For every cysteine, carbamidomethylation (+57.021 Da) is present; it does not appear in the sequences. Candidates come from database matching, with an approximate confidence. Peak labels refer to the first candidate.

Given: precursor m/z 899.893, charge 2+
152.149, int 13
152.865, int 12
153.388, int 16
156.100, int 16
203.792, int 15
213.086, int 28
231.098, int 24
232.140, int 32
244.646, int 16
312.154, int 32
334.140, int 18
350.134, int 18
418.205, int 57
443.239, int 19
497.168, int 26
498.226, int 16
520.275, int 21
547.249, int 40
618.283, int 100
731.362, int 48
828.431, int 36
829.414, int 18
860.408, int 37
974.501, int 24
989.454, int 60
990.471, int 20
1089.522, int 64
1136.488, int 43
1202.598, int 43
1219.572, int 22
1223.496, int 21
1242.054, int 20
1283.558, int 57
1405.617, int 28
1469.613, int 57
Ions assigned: y2 232.140, y4 418.205, y5 547.249, y6 618.283, y7 731.362, y8 860.408, y9 989.454, y10 1136.488, y11 1283.558, y13 1469.613, b2 231.098, y13-CH4SO 1405.617, b2-H2O 213.086, b3-H2O 312.154, GEF internal 334.140
Interpretation: ETVGEFM[+15.9949]EEIAEGEGR
How sure: firm
Formula: C74H115N19O31S
Calculated mass: 1797.7727 Da
Bond coverage: 11 of 15
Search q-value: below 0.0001
Protein match: Uncharacterized protein aq_142 (aq_142, O66537)
Protein positions: 30-45
Organism: Aquifex aeolicus
Order not fixed by the main ion series: E1-T2, G4-E5, G13-E14, G15-R16

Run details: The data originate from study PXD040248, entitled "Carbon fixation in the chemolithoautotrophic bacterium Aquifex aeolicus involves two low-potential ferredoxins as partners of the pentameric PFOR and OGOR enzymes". The sample originates from Aquifex aeolicus. The sample: strain: VF5; material: cells; medium: SME mineral medium with thiosulfate under H2/CO2; time: late exponential phase; extract: total protein extract (5% SDS), S-Trap digestion. For digestion, trypsin was used. Fragmentation was carried out by HCD, with Q Exactive as the instrument.